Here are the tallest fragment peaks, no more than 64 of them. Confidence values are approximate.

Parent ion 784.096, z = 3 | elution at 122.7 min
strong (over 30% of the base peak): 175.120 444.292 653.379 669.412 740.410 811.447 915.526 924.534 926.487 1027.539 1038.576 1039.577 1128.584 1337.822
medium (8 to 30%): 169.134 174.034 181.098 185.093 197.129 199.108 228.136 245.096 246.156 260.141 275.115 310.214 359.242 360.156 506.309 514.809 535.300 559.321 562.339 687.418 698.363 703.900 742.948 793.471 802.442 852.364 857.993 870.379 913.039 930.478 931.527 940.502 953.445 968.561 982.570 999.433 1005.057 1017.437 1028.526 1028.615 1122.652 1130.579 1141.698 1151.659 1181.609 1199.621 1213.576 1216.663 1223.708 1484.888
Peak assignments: y1+ at 175.120, y2+ at 246.156, y3+ at 359.242, y4+ at 506.309, y5+ at 653.379, y6+ at 740.410, y7+ at 926.487, y8+ at 1027.539, y9+ at 1128.584, y10+ at 1199.621, b3+ at 228.136, b6+ at 535.300, b7+ at 698.363, b8+ at 811.447, b9+ at 924.534, b11+ at 1038.576, b12+ at 1151.659, y10-H2O+ at 1181.609, b15-H2O++ at 703.900, b11+ iso1 at 1039.577
Proposed peptide: AVGVAHYLLGGIATTWSFFLAR
Estimated probability: 99%
Elemental formula: C113H168N28O27
Cleavages seen: 16 of 21
Protein's organism: Chlamydomonas reinhardtii
Precursor neutral mass: 2349.266 Da

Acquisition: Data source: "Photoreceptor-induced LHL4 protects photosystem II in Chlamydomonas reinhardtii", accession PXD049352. In terms of species, the sample is from Chlamydomonas reinhardtii. Protein cleavage by trypsin. MS/MS acquired on Orbitrap Exploris 480.